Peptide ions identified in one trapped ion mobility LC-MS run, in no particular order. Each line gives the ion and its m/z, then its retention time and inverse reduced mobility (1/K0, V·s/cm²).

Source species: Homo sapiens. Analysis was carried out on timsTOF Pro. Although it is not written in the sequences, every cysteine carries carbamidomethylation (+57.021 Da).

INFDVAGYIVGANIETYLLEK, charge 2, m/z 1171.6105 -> 1/K0 1.277, RT 107.1 min
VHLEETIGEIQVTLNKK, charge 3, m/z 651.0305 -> 1/K0 0.943, RT 60.1 min
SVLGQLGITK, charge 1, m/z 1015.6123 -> 1/K0 1.258, RT 56.6 min
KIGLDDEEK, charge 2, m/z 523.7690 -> 1/K0 0.883, RT 20.7 min
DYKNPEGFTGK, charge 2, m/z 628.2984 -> 1/K0 0.930, RT 28.9 min
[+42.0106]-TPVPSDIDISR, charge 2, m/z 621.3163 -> 1/K0 0.930, RT 37.8 min
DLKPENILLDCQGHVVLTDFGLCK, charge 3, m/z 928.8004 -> 1/K0 1.032, RT 87.4 min
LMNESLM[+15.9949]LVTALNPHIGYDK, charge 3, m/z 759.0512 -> 1/K0 1.042, RT 79.4 min
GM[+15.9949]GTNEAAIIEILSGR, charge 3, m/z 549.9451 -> 1/K0 0.853, RT 82.1 min
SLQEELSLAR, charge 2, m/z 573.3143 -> 1/K0 0.913, RT 52.0 min
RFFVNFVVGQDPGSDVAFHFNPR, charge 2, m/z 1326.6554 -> 1/K0 1.327, RT 80.9 min
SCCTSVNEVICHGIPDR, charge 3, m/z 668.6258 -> 1/K0 0.915, RT 48.4 min
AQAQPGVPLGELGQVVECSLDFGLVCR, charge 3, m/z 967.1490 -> 1/K0 1.150, RT 108.4 min
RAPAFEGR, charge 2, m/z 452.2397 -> 1/K0 0.811, RT 12.7 min
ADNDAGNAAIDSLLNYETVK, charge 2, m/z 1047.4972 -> 1/K0 1.194, RT 78.6 min
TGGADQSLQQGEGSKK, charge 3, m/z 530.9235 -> 1/K0 0.791, RT 13.1 min
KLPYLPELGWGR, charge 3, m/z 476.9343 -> 1/K0 0.778, RT 72.4 min
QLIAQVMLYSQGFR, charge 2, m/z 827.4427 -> 1/K0 1.084, RT 82.2 min
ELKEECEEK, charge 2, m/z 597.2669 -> 1/K0 0.924, RT 3.8 min
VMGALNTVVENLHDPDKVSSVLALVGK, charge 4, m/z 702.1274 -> 1/K0 0.910, RT 92.4 min
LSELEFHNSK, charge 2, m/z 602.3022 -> 1/K0 0.934, RT 30.6 min
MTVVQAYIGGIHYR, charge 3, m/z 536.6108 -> 1/K0 0.869, RT 62.2 min
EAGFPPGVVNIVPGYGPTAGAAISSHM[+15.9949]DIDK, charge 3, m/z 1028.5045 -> 1/K0 1.272, RT 78.8 min
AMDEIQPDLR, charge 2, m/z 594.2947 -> 1/K0 0.888, RT 44.7 min
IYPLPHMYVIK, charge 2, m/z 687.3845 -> 1/K0 1.026, RT 60.8 min